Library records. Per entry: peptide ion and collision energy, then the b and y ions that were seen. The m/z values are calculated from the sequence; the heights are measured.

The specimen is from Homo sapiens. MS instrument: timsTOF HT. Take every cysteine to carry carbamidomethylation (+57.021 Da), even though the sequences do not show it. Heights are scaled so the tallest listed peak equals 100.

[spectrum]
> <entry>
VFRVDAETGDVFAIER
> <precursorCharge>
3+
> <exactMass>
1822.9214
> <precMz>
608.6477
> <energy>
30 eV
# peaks
409.214 62 (b7^2)
488.283 47 (y4)
635.351 54 (y5)
688.378 37 (b6)
734.420 41 (y6)
789.400 100 (y14^2)
849.446 78 (y7)
1007.516 36 (y9)
1189.585 44 (b11)

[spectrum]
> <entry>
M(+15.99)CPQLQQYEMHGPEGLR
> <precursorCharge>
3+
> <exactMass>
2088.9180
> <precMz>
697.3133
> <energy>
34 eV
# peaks
308.073 50 (b2)
345.224 30 (y3)
383.204 57 (y7^2)
405.126 36 (b3)
448.724 26 (y8^2)
474.267 35 (y4)
513.245 40 (y9^2)
533.185 39 (b4)
571.320 19 (y5)
594.777 32 (y10^2)
628.341 72 (y6)
646.269 38 (b5)
658.806 57 (y11^2)
722.836 46 (y12^2)
731.799 62 (b11^2)
765.400 53 (y7)
774.327 19 (b6)
779.378 83 (y13^2)
843.407 53 (y14^2)
873.358 57 (b14^2)
891.933 72 (y15^2)
896.441 100 (y8)
902.386 45 (b7)
971.949 27 (y16^2)
1025.483 33 (y9)
1188.547 34 (y10)
1557.748 26 (y13)

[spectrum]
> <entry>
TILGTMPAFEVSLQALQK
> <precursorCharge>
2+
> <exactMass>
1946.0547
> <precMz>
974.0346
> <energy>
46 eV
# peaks
215.139 21 (b2)
275.171 21 (y2)
328.223 17 (b3)
385.245 18 (b4)
388.255 14 (y3)
459.293 17 (y4)
486.292 38 (b5)
587.351 40 (y5)
617.333 55 (b6)
700.435 10 (y6)
714.385 5 (b7)
785.423 4 (b8)
787.467 35 (y7)
886.536 31 (y8)
932.491 5 (b9)
1015.578 12 (y9)
1061.534 4 (b10)
1160.602 4 (b11)
1162.647 20 (y10)
1233.684 10 (y11)
1247.634 4 (b12)
1330.737 100 (y12)
1360.718 3 (b13)
1461.777 13 (y13)
1488.777 4 (b14)
1562.825 5 (y14)
1619.846 7 (y15)